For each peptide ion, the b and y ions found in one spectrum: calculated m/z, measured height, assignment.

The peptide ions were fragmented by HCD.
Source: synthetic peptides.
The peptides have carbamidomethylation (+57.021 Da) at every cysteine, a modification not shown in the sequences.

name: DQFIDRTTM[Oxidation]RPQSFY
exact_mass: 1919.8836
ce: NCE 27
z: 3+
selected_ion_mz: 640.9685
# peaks
(182.081,2800) y1+
(244.093,4700) b2+
(329.150,500) y2+
(391.161,700) b3+
(651.817,400) y10++
(709.330,1801) y11++
(753.362,400) b12++
(765.872,3899) y12++
(796.878,1500) b13++
(797.394,1200) y6+
(839.406,10000) y13++
(870.412,2200) b14++

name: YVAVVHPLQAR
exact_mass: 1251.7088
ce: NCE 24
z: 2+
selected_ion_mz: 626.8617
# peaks
(175.119,300) y1+
(246.156,200) y2+
(263.139,2700) b2+
(334.176,4600) b3+
(361.209,1500) y6++
(374.215,300) y3+
(410.743,1100) y7++
(433.245,4600) b4+
(460.277,2100) y8++
(487.299,300) y4+
(495.796,9199) y9++
(532.313,2400) b5+
(545.330,1100) y10++
(584.352,7798) y5+
(669.372,3601) b6+
(721.410,10000) y6+
(820.479,6201) y7+
(879.509,100) b8+
(919.547,1300) y8+
(990.584,3401) y9+
(1007.567,200) b9+
(1078.604,200) b10+

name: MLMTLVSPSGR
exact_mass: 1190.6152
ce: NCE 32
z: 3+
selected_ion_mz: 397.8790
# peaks
(175.119,4800) y1+
(208.616,1500) y4++
(232.140,700) y2+
(245.132,3799) b2+
(252.132,900) y5++
(319.172,5200) y3+
(358.208,400) y7++
(376.172,700) b3+
(416.225,10000) y4+
(477.220,1700) b4+
(503.257,9702) y5+
(602.326,2100) y6+
(715.410,700) y7+
(816.457,700) y8+

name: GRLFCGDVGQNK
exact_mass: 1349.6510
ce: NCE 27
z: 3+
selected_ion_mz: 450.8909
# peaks
(147.113,500) y1+
(214.130,500) b2+
(223.622,100) y4++
(237.645,200) b4++
(261.156,2000) y2+
(273.156,800) y5++
(317.660,800) b5++
(327.214,800) b3+
(346.171,500) b6++
(389.214,400) y3+
(403.684,1300) b7++
(446.236,10000) y4+
(474.282,4299) b4+
(545.304,4299) y5+
(634.313,1100) b5+
(660.331,1700) y6+
(691.334,1500) b6+
(717.353,3101) y7+
(806.361,7100) b7+
(877.383,400) y8+
(905.430,200) b8+
(962.451,100) b9+

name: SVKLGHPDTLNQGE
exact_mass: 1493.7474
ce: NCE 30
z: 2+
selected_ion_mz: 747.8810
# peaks
(148.060,7002) y1+
(187.108,3201) b2+
(333.140,3101) y3+
(447.183,2200) y4+
(581.814,2400) b11++
(622.367,10000) b6+
(645.844,4199) b12++
(674.354,1500) b13++
(704.365,1899) y13++
(834.447,2200) b8+
(873.395,4199) y8+
(1048.579,4199) b10+
(1162.621,4199) b11+
(1180.559,2100) y11+